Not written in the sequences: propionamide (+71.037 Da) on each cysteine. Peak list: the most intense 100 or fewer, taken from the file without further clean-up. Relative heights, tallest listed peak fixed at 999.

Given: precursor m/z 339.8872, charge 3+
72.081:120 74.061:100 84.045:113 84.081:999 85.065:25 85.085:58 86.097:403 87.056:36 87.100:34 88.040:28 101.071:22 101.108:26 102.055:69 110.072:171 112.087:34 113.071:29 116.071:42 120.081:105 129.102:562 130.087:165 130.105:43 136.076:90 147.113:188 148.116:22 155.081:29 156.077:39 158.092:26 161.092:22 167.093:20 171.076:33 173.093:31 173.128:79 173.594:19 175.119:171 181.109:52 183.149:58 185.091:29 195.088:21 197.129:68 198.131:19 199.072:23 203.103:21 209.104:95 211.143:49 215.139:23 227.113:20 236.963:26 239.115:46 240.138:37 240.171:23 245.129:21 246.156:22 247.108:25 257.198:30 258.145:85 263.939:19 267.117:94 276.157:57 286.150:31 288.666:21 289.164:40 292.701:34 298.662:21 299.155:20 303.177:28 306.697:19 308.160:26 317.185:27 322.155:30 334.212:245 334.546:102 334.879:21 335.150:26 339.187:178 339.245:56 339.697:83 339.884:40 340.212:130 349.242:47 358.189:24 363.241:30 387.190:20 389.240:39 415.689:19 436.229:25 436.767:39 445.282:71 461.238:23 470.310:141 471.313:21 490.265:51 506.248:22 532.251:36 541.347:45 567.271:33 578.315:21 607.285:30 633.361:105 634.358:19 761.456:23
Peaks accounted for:
84.081,Imm-K-NH3
129.102,b(2)++
86.097,Imm-L/I
334.212,prec-NH3+++
147.113,y(1)
130.087,y(1)-NH3
84.045,Imm-E-H2O
633.361,y(5)
120.081,Imm-F
334.546,prec-NH3+++ isotope
74.061,y(1)++
258.145,y(2)-H2O
445.282,y(7)++
102.055,Imm-E
85.085,Imm-K-NH3 isotope
276.157,y(2)
389.240,y(3)
436.767,y(7)-NH3++
87.100,Imm-L/I isotope
363.241,b(6)-NH3++
257.198,b(2)
317.185,y(5)++
101.108,a(1)
240.171,b(2)-NH3
761.456,y(6)
148.116,y(1) isotope
334.879,prec-NH3+++ 2nd isotope
306.697,b(5)-NH3++
Interpretation: KKKPFIEK [99%]
Modifications: none
Chemical formula: C49H84N12O11
Error: +1.5 ppm
Backbone bonds with an ion: 6 of 7
From protein: Protein LTV1 homolog (LTV1, Q96GA3)
Protein positions: 5-12
Species: Homo sapiens
Precursor neutral mass: 1016.640 Da

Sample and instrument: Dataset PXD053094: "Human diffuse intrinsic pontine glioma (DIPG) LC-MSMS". The sample was prepared from Homo sapiens. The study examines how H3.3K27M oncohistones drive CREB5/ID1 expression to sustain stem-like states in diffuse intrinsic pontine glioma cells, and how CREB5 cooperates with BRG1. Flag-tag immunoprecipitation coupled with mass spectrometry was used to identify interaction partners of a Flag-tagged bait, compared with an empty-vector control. Experimental condition: material: anti-Flag immunoprecipitate from whole-cell lysate; extract: Flag affinity pull-down, SDS-PAGE gel bands. Cleavage enzyme: trypsin. Mass spectrometer: Q Exactive HF. Fragmentation method: HCD.